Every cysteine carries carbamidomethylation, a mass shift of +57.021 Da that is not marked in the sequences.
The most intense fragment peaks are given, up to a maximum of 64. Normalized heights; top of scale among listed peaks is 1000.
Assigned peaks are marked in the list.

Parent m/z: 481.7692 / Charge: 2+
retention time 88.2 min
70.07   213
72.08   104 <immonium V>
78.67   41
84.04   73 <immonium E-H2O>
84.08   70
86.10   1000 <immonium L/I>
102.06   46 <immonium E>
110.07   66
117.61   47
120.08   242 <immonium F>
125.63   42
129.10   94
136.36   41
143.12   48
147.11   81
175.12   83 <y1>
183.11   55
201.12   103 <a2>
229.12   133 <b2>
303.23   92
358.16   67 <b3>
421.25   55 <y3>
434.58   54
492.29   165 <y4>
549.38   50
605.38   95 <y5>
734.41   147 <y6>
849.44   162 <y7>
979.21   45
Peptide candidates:
- LDELAFVR - 99%
Modifications: none | Chemical formula: C44H71N11O13 | Precursor error: +0.6 ppm | Matched intensity: 70% | Cleavages seen: 6 of 7 | Protein match: Alpha-internexin (INA, Q16352) | Precursor neutral mass: 961.524 Da | Termini: one end was not made by the enzyme | Order not shown by the fragments: F6-V7

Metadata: The material is from Homo sapiens. Conditions of this sample: material: frontal cortex; clinical group: normal. Digested with trypsin. Mass spectrometer Q Exactive HF, fragmentation HCD.